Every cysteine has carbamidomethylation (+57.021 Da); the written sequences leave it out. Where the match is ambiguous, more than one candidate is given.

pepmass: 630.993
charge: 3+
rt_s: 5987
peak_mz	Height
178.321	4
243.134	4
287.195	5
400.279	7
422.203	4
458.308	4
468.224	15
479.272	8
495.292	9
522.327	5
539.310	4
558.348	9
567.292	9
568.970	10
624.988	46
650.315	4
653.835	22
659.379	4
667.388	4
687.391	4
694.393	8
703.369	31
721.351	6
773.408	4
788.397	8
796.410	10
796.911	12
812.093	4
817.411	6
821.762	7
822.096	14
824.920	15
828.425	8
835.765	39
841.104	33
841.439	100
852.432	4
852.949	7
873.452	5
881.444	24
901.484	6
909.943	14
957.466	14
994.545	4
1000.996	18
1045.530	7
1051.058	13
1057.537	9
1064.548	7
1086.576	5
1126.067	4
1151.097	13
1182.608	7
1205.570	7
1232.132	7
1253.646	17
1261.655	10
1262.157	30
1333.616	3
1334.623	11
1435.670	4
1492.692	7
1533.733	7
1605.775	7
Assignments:
653.84 → y11++
703.37 → y12++ +V
796.41 → y13++ +W
824.92 → y14++ +G
287.20 → z2 +RK
400.28 → z3 +L
558.35 → z5 +TG
687.39 → z6 +E
1064.55 → z9 +ETF
788.40 → z13++
873.45 → z15++ +LG
243.13 → b2 +EL
828.43 → c7
957.47 → c8 +E
1334.62 → c11 +TFE
1435.67 → c12 +T
1492.69 → c13 +G
1605.78 → c14 +L
881.44 → c15++ +R
458.31 → z4+H
468.22 → b4-H2O
567.29 → b5-H2O
1333.62 → c11-H
624.99 → prec-H2O+++
796.91 → y13++ 13C
Proposed peptide: ELGWVPEETFETGLRK
Certainty: near certain
Modified residues: none
Molecular formula: C86H131N21O27
Calculated monoisotopic mass: 1889.9523 Da
Backbone bonds with an ion: 13 of 15
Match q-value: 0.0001
Neutral mass: 1889.957 Da
Stretches of unproven order: P6-E7, T9-F10

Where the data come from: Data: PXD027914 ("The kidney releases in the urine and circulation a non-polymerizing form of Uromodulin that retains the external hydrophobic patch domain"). Sample details: organism: Homo sapiens; method: Orbitrap Fusion Lumos, trypsin digest, EThcD. Digestion was done with trypsin. Frag. method: EThcD.